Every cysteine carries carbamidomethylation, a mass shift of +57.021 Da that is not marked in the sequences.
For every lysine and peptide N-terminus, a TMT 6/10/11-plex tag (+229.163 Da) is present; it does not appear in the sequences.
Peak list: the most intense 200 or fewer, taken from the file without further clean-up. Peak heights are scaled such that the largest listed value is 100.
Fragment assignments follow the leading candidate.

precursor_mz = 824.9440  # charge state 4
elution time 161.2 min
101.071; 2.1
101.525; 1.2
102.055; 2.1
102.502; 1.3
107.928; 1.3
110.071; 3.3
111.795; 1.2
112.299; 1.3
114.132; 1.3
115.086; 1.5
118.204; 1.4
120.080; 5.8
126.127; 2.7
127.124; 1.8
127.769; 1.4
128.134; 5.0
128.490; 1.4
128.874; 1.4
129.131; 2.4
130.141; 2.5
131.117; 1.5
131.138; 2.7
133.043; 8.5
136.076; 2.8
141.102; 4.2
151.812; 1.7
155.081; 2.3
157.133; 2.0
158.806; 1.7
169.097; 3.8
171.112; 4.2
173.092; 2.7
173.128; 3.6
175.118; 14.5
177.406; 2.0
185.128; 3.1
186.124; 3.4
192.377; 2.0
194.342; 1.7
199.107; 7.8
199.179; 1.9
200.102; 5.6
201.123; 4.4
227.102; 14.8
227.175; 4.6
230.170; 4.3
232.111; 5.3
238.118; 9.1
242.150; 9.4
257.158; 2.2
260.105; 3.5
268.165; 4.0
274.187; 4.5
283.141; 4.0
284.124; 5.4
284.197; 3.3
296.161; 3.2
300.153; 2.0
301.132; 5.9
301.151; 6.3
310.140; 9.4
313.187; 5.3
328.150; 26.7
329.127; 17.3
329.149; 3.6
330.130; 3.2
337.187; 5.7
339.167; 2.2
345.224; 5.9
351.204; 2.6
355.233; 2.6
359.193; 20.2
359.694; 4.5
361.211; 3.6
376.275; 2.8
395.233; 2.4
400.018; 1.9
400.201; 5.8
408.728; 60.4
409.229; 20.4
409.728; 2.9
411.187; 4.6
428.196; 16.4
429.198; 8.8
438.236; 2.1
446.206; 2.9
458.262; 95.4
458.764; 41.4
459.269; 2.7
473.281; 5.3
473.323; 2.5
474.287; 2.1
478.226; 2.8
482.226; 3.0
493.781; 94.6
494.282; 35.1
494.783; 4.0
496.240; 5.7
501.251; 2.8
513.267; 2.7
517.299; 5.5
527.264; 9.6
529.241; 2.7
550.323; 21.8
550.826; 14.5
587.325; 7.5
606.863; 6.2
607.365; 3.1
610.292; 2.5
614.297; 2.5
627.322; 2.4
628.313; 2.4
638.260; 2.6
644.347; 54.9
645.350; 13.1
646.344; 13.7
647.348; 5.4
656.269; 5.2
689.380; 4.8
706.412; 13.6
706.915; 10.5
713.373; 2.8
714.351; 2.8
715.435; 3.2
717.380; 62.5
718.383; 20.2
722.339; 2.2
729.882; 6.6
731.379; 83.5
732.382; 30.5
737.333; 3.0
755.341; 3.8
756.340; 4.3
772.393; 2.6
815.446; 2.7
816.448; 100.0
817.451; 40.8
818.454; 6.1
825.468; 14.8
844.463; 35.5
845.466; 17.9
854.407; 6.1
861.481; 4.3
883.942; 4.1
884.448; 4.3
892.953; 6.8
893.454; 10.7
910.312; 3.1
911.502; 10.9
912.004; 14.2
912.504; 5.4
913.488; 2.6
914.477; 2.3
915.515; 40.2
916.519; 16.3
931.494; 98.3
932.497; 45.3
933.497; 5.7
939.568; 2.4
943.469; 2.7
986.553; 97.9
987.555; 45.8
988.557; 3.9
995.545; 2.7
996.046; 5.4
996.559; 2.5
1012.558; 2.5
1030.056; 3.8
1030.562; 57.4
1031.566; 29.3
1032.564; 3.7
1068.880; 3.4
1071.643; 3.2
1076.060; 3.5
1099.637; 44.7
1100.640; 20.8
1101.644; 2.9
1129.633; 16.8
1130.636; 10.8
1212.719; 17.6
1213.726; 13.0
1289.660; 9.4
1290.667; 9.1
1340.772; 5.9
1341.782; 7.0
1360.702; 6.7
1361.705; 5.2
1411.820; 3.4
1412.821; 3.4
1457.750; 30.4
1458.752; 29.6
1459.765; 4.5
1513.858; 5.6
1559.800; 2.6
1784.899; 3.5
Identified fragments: 175.12 y1, 274.19 y2, 345.22 y3, 473.28 y4, 587.33 y5, 644.35 y6, 731.38 y7, 844.46 y8, 931.49 y9, 1030.56 y10, 1129.63 y11, 1289.66 y12, 1360.70 y13, 1457.75 y14, 1784.90 y17, 892.95 y17++, 943.47 y18++, 361.21 b1, 517.30 b3, 646.34 b4, 717.38 b5, 816.45 b6, 915.52 b7, 986.55 b8, 1099.64 b9, 1212.72 b10, 1340.77 b11, 1411.82 b12, 257.16 y2-NH3, 627.32 y6-NH3, 713.37 y7-H2O, 714.35 y7-NH3, 913.49 y9-H2O, 914.48 y9-NH3, 1012.56 y10-H2O, 883.94 y17-H2O++, 689.38 a5, 1071.64 a9, 141.10 internal PA-CO, 155.08 internal AT-H2O, 157.13 internal AL-CO, 169.10 internal PA, 171.11 internal AV, 173.09 internal AT, 173.13 internal SL-CO, 185.13 internal AL, 199.11 internal TP, 199.18 internal LL-CO, 200.10 internal QA, 201.12 internal SL, 227.10 internal PE, 227.18 internal LL, 232.11 internal CV-CO, 242.15 internal LQ, 260.11 internal CV, 283.14 internal QAT-H2O, 284.20 internal VAL, 300.15 internal VEA, 301.15 internal QAT, 310.14 internal TPE-H2O, 313.19 internal LQA, 328.15 internal TPE, 329.13 internal PAC, 355.23 internal LLQ, 428.20 internal PACV, 429.20 internal TPET, 446.21 internal CVVS, 496.24 internal PETPA, 527.26 internal PACVV, 614.30 internal PACVVS, 656.27 internal PETPAC, 101.07 imm Q, 102.06 imm E, 133.04 imm C(cam), 230.17 cleaved tag, 126.13 tag reporter, 127.12 tag reporter, 128.13 tag reporter, 129.13 tag reporter, 130.14 tag reporter, 131.14 tag reporter, 330.13 internal PAC 13C, 474.29 y4 13C, 645.35 y6 13C, 647.35 b4 13C, 718.38 b5 13C, 732.38 y7 13C, 817.45 b6 13C, 818.45 b6 13C2, 845.47 y8 13C, 884.45 y17-H2O++ 13C, 893.45 y17++ 13C, 916.52 b7 13C, 932.50 y9 13C, 933.50 y9 13C2, 987.56 b8 13C, 988.56 b8 13C2, 1031.57 y10 13C, 1032.56 y10 13C2, 1100.64 b9 13C, 1101.64 b9 13C2, 1130.64 y11 13C, 1213.73 b10 13C, 1290.67 y12 13C, 1341.78 b11 13C, 1361.71 y13 13C, 1412.82 b12 13C, 1458.75 y14 13C, 1459.77 y14 13C2
Hits:
* MGVEAVVALLQATPETPACVVSLSGNQAVR | 0.99
Monoisotopic mass: 3295.7471 Da
Matched intensity: 69%
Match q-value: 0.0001
Protein: ATP-dependent 6-phosphofructokinase (PFKP, A0ABI7YTJ9)
Protein positions: 457-486

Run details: Species sampled: Felis catus. Experimental condition: material: kidney medulla. Protein cleavage by trypsin. Note that the instrument was Orbitrap Fusion Lumos.